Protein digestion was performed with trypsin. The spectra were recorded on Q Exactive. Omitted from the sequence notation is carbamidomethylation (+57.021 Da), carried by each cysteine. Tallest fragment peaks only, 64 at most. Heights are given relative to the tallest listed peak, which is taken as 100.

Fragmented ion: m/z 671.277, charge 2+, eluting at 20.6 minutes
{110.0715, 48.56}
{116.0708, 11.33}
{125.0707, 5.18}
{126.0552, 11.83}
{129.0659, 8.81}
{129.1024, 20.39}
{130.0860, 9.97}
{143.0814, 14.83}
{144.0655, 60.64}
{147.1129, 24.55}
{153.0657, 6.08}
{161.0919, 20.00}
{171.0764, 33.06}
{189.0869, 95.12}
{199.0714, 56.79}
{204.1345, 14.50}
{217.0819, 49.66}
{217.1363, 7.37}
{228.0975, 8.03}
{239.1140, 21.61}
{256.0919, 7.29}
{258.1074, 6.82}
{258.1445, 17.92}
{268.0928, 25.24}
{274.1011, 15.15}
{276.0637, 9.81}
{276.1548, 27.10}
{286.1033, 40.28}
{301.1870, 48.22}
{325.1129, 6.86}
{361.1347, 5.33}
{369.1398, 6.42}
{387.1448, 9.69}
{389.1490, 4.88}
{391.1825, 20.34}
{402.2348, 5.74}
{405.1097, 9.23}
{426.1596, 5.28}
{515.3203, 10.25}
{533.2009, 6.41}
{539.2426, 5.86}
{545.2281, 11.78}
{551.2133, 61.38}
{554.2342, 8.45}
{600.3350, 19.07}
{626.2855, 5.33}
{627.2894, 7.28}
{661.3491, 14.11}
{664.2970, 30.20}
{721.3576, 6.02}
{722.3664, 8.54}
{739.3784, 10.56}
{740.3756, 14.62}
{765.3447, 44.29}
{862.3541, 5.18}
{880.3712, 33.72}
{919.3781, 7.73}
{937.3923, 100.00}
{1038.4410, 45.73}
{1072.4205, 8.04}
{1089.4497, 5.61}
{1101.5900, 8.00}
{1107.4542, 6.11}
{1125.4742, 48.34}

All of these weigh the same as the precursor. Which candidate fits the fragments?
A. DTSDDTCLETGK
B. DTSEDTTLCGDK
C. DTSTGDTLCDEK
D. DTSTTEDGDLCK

The answer is DTSTGDTLCDEK, option C. Counting the matched b and y ions gives 5 for A, 4 for B, 11 for C and 5 for D.

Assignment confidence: 99%
Fragment annotation:
937.3923 y8
189.0869 a2
551.2133 y4
199.0714 b2-H2O
217.0819 b2
1125.4742 y10
1038.4410 y9
765.3447 y6
286.1033 b3-H2O
880.3712 y7
664.2970 y5
276.1548 y2
147.1129 y1
129.1024 y1-H2O
391.1825 y3
258.1445 y2-H2O
274.1011 int. TGD
130.0860 y1-NH3
276.0637 int. CD
405.1097 int. CDE
554.2342 y10-H2O++
919.3781 y8-H2O
256.0919 int. TGD-H2O
533.2009 y4-H2O
1107.4542 y10-H2O
361.1347 int. STGD
862.3541 y7-H2O
389.1490 int. LCD
Probably mixed in: HTATSQIPTTPGK, 2+, precursor 669.85. Ions: y2 204.1345, b2 239.1140, y3 301.1870, y4 402.2348, y6 600.3350, b6 626.2855, b7 739.3784